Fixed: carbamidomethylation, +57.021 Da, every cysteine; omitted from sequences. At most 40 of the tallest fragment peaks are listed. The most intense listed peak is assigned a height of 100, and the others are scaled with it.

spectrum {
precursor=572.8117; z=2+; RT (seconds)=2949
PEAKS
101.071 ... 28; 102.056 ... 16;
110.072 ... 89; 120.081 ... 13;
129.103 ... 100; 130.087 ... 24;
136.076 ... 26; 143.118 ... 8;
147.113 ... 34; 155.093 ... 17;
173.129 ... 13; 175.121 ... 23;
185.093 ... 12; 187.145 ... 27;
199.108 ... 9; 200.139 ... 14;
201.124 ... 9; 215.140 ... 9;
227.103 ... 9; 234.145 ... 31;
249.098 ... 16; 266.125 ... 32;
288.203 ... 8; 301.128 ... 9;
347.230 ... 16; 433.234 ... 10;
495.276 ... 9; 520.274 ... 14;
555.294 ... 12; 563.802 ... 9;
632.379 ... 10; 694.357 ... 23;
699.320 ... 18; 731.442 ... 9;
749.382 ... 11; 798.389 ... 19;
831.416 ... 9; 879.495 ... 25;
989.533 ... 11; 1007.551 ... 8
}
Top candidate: HQSFGAAVLSK
Estimated confidence: 99%
Next best: none found
PTMs: none; Elemental formula: C51H81N15O15; Theoretical neutral mass: 1143.6037 Da; Matched intensity: 63%; Bond coverage: 6 of 10; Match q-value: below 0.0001; Protein match: Rho guanine nucleotide exchange factor 16 (Arhgef16, Q3U5C8); Protein positions: 109-119; Protein's organism: Mus musculus
Peak assignments:
101.071,imm. Q
110.072,imm. H
120.081,imm. F
129.103,y(1)-H2O
130.087,y(1)-NH3
147.113,y(1)
173.129,int(LS-CO)
201.124,int(LS)
234.145,y(2)
249.098,b(2)-NH3
266.125,b(2)
347.230,y(3)
495.276,y(10)-H2O++
563.802,p-H2O++
699.320,b(7)
798.389,b(8)
879.495,y(9)
1007.551,y(10)

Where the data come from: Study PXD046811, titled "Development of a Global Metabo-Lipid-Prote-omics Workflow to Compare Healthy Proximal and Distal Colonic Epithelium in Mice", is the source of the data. Sample species: Mus musculus. Sample conditions: genotype: wild type; health: healthy. Proteins were subjected to digestion with trypsin. MS2 spectra: HCD, acquired on Q Exactive HF-X.